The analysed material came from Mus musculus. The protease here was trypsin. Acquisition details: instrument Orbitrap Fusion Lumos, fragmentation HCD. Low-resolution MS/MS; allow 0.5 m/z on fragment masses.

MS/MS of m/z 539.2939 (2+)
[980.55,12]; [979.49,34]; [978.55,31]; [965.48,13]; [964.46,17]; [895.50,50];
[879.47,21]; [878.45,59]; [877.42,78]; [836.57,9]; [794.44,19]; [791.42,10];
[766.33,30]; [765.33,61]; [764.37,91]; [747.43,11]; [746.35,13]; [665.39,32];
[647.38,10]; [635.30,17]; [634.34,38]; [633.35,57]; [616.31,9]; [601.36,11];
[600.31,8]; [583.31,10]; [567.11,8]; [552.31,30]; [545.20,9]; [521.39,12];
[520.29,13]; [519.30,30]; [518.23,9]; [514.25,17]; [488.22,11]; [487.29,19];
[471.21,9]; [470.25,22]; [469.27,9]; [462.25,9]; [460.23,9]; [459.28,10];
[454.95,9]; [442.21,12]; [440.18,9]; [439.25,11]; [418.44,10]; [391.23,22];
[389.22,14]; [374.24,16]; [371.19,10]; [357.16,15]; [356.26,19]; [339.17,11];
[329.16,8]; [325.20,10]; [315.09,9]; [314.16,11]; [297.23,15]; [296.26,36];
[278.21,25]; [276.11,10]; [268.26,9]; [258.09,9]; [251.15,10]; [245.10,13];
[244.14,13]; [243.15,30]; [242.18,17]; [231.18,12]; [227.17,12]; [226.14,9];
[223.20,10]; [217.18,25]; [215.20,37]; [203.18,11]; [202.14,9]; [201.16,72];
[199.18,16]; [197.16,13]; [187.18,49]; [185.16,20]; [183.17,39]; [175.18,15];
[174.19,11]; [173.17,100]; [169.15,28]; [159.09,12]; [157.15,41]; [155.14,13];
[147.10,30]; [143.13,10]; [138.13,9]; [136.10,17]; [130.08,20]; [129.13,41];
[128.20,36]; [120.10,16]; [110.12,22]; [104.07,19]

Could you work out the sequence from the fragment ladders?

The precursor at m/z 539.2939, charge 2+, has a neutral mass of 1076.573 Da.

Reading from the C-terminal end, the y series starts at water plus a proton (19.018):
y1 147.10: +128.08 = K/Q
y2 278.21: +131.11 = M
y3 391.23: +113.02 = L/I
y4 462.25: +71.02 = A
y5 519.30: +57.05 = G
y6 633.35: +114.05 = N
y7 764.37: +131.02 = M
y8 877.42: +113.05 = L/I
y9 978.55: +101.13 = T
The whole peptide (MH+) lies 99.03 above the last y ion, matching V

The b-ion series, read from the N-terminus, with a start of 1.007 (one proton):
b2 201.16: +200.15 = perhaps A + E, or C + P, or L/I + S, or T + V (order unknown)
b3 314.16: +113.00 = L/I
b ion 616.31: +302.15 = residues left unassigned

We match the spectrum to VTLMNGALMK, calculated mass 1076.572 Da. Caveat: nothing in these steps tells L from I or K from Q.

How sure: 99%
Peak identities: {"imm(M)": 104.07, "y1-H2O": 129.13, "y1": 147.10, "a2": 173.17, "b2-H2O": 183.17, "b2": 201.16, "y2": 278.21, "b3-H2O": 296.26, "b3": 314.16, "y3-NH3": 374.24, "y3": 391.23, "y8(2+)": 439.25, "y4": 462.25, "y5": 519.30, "y5 13C": 520.29, "b6": 616.31, "y6": 633.35, "y7": 764.37, "y8": 877.42, "y9": 978.55}